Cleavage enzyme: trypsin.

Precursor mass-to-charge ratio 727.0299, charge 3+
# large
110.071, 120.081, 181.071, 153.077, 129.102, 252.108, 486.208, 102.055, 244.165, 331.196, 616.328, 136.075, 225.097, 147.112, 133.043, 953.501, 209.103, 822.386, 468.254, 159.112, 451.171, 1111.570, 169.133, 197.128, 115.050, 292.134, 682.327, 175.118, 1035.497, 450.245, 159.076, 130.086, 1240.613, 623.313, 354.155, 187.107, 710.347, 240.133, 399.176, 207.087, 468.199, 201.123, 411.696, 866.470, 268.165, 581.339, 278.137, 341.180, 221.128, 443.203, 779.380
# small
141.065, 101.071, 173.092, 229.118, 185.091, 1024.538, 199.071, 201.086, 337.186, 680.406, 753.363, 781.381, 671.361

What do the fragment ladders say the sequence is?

Neutral mass 2178.068 Da (precursor m/z 727.0299, 3+).

y ions, from the C-terminus, starting at water plus a proton (19.018):
y1 147.112: +128.094 = K
y2 244.165: +97.053 = P
y3 331.196: +87.031 = S
y4 468.254: +137.058 = H
y5 581.339: +113.085 = L/I
y6 680.406: +99.067 = V
y 866.470: +186.064 = possibly W, or A + D, or E + G (order not shown)
y 953.501: +87.031 = S
y 1024.538: +71.037 = A
y 1111.570: +87.032 = S
y 1240.613: +129.043 = E
Last y ion to MH+: 938.46 = a gap, not read here

Start at 1.007 (a proton) and follow the b series from the N-terminus:
b1 181.071: +180.064 = H with the terminal +43.01
b2 252.108: +71.037 = A
b3 399.176: +147.068 = F
b4 486.208: +87.032 = S
b6 682.327: +196.119 = possibly P + V (order not shown)
b7 753.363: +71.036 = A

The complement of y 1240.613 lies 186.11 from b 753.363: possibly S + V (order not shown)

Putting the steps together: (carb)-HAFS<gap 196.119>A<gap 186.11>ESAS<gap 186.064>VLHSPK. This is not a full sequence. Leu and Ile weigh the same, so both are written L.

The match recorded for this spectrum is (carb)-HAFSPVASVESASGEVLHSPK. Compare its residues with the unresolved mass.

The gap of 196.119 is PV, calculated 196.121.
The gap of 186.11 is SV, calculated 186.100.
The gap of 186.064 is GE, calculated 186.064.
Its calculated mass is 2178.071 Da, and the precursor gives 2178.068.

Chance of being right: 0.90
Marked peaks:
imm(H) 110.071
imm(F) 120.081
b1+ 181.071
a1+ 153.077
y1-H2O+ 129.102
b2+ 252.108
b4+ 486.208
imm(E) 102.055
y2+ 244.165
y3+ 331.196
internal HS 225.097
y1+ 147.112
y9+ 953.501
b8-H2O+ 822.386
y4+ 468.254
internal SV-CO 159.112
y11+ 1111.570
internal PV-CO 169.133
internal PV 197.128
b5++ 292.134
b6+ 682.327
y4-H2O+ 450.245
internal AS 159.076
y1-NH3+ 130.086
y12+ 1240.613
internal SV 187.107
b3+ 399.176
internal HS-H2O 207.087
b4-H2O+ 468.199
internal VE-CO 201.123
b8-H2O++ 411.696
y8+ 866.470
internal PVA 268.165
y5+ 581.339
internal AS-H2O 141.065
internal VE 229.118
internal SP 185.091
y10+ 1024.538
y6+ 680.406
b7+ 753.363